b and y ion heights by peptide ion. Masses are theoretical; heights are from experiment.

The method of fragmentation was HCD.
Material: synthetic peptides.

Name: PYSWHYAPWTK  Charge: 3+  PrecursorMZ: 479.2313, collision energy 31
147.113=49 (y(1)); 248.160=42 (y(2)); 261.123=21 (b(2)); 266.150=7 (y(4)(2+)); 336.150=50 (b(5)(2+)); 348.155=9 (b(3));
417.682=23 (b(6)(2+)); 434.240=15 (y(3)); 451.730=58 (y(7)(2+)); 453.201=34 (b(7)(2+)); 501.727=6 (b(8)(2+)); 531.293=100 (y(4));
534.235=3 (b(4)); 544.769=17 (y(8)(2+)); 588.285=45 (y(9)(2+)); 594.767=4 (b(9)(2+)); 602.330=50 (y(5)); 669.817=78 (y(10)(2+));
671.294=26 (b(5)); 765.393=57 (y(6)); 834.357=5 (b(6)); 902.452=18 (y(7)); 905.394=16 (b(7)); 1088.531=4 (y(8));
1188.526=3 (b(9))

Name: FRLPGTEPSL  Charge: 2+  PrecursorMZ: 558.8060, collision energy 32
132.102=5 (y(1)); 219.134=13 (y(2)); 304.177=7 (b(2)); 316.187=55 (y(3)); 336.695=1 (b(6)(2+)); 401.216=2 (b(7)(2+));
417.261=8 (b(3)); 445.229=1 (y(4)); 449.743=1 (b(8)(2+)); 493.259=1 (b(9)(2+)); 514.314=1 (b(4)); 571.335=5 (b(5));
672.383=13 (b(6)); 700.351=3 (y(7)); 801.425=100 (b(7)); 813.435=1 (y(8)); 985.510=6 (b(9))

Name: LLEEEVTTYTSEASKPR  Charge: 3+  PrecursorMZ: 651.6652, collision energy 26
175.119=1 (y(1)); 227.175=26 (b(2)); 272.172=6 (y(2)); 279.672=1 (y(5)(2+)); 356.218=5 (b(3)); 387.709=1 (y(7)(2+));
400.267=1 (y(3)); 438.233=3 (y(8)(2+)); 485.261=1 (b(4)); 487.299=3 (y(4)); 519.764=5 (y(9)(2+)); 558.336=4 (y(5));
570.288=8 (y(10)(2+)); 614.303=3 (b(5)); 620.812=26 (y(11)(2+)); 670.346=17 (y(12)(2+)); 687.378=3 (y(6)); 713.372=1 (b(6));
734.868=20 (y(13)(2+)); 774.410=7 (y(7)); 799.389=35 (y(14)(2+)); 863.910=100 (y(15)(2+)); 875.458=11 (y(8)); 915.467=1 (b(8));
920.452=20 (y(16)(2+)); 1038.521=8 (y(9)); 1139.569=6 (y(10)); 1240.617=8 (y(11)); 1339.685=1 (y(12)); 1468.728=1 (y(13))

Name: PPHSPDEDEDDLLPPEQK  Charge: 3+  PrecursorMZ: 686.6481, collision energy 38
147.113=2 (y(1)); 195.113=3 (b(2)); 275.171=6 (y(2)); 299.663=10 (y(5)(2+)); 316.145=4 (b(6)(2+)); 332.172=3 (b(3));
380.667=2 (b(7)(2+)); 404.214=2 (y(3)); 419.204=9 (b(4)); 438.180=9 (b(8)(2+)); 501.267=25 (y(4)); 502.701=5 (b(9)(2+));
560.215=8 (b(10)(2+)); 598.320=100 (y(5)); 617.728=14 (b(11)(2+)); 631.283=7 (b(6)); 711.404=7 (y(6)); 760.326=6 (b(7));
824.488=1 (y(7)); 875.353=12 (b(8)); 939.515=1 (y(8)); 1004.396=4 (b(9)); 1054.542=1 (y(9)); 1119.422=3 (b(10));
1234.449=22 (b(11)); 1347.534=6 (b(12)); 1460.618=1 (b(13))

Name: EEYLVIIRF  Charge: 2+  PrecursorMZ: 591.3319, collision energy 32
166.086=5 (y(1)); 259.092=32 (b(2)); 322.187=9 (y(2)); 422.156=14 (b(3)); 435.271=16 (y(3)); 535.240=2 (b(4));
548.355=77 (y(4)); 634.308=1 (b(5)); 647.424=100 (y(5)); 760.508=48 (y(6)); 923.571=45 (y(7)); 1052.614=2 (y(8))

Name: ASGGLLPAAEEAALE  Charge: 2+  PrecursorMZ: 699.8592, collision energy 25
148.060=71 (y(1)); 159.076=4 (b(2)); 261.145=96 (y(2)); 273.119=5 (b(4)); 332.182=13 (y(3)); 386.203=45 (b(5));
403.219=16 (y(4)); 499.287=80 (b(6)); 532.261=4 (y(5)); 596.340=5 (b(7)); 661.304=7 (y(6)); 667.377=9 (b(8));
732.341=4 (y(7)); 738.414=15 (b(9)); 803.378=4 (y(8)); 867.457=13 (b(10)); 900.431=100 (y(9)); 996.500=20 (b(11));
1013.515=10 (y(10)); 1067.537=34 (b(12)); 1138.574=90 (b(13)); 1251.658=10 (b(14))